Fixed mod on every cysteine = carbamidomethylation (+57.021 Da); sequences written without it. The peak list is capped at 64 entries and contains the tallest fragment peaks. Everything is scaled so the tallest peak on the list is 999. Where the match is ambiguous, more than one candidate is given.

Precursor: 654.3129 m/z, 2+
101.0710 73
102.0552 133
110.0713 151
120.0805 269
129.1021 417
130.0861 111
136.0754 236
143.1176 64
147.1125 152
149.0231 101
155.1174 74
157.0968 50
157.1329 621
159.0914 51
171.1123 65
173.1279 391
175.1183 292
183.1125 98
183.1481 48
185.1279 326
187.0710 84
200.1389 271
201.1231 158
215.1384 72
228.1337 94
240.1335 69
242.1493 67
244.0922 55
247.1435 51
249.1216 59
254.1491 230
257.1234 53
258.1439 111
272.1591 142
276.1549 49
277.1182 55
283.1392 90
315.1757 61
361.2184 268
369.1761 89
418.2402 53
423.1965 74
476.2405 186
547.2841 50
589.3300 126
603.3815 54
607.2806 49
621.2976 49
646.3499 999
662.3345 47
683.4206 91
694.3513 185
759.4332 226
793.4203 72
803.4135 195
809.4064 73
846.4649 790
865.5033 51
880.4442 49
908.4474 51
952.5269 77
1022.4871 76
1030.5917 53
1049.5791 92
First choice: EGVNDVFETAAR
Posterior probability: 0.90
Mods: none
Elemental formula: C55H86N16O21
Monoisotopic mass: 1306.6153 Da
Error: -3.1 ppm
Share of listed intensity explained: 14%
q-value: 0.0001
Protein match: Putative rho GTPase (G4VAJ6)
Location: 166-177
Protein's organism: Schistosoma mansoni
Neutral mass: 1306.611 Da
Order taken from the database: E1-G2, T9-A11
Fragment matches: 102.0552: a1, 120.0805: immonium F, 175.1183: y1, 187.0710: b2, 258.1439: a3, 418.2402: y4, 547.2841: y5, 694.3513: y6, 793.4203: y7, 908.4474: y8, 1022.4871: y9

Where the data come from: This one is from Schistosoma mansoni. Experimental condition: material: male head; time: adult, 45 days after mouse infection; sex: male. Digestion of the proteins employed trypsin.